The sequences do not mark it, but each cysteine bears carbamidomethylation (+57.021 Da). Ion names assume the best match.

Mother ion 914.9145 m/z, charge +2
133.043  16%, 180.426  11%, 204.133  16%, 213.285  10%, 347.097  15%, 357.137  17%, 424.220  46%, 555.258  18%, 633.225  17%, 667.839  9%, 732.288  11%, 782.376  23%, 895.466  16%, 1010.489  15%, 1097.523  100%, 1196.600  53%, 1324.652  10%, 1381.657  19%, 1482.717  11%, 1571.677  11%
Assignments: 133.043 -> Imm-C(cam) | 204.133 -> y2 | 347.097 -> b3 | 424.220 -> y4 | 555.258 -> y5 | 633.225 -> b6 | 732.288 -> b7 | 782.376 -> y7 | 895.466 -> y8 | 1010.489 -> y9 | 1097.523 -> y10 | 1196.600 -> y11 | 1324.652 -> y12 | 1381.657 -> y13 | 1482.717 -> y14
Interpretation: ADCTGQVSDINLMGYGK (99%)
Precursor error: +0.7 ppm
Explained intensity: 87%
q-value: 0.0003
From protein: Neutral ceramidase (Asah2, Q9JHE3)
Observed mass: 1827.814 Da

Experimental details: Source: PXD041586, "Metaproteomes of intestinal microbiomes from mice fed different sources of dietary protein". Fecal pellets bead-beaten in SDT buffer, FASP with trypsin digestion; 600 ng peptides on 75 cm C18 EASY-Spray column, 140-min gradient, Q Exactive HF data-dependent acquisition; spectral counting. Sample conditions: strain: C57BL/6J; material: feces; treatment: 20% casein protein diet. Cleavage enzyme: trypsin. Fragmentation by HCD; spectra measured on Q Exactive HF.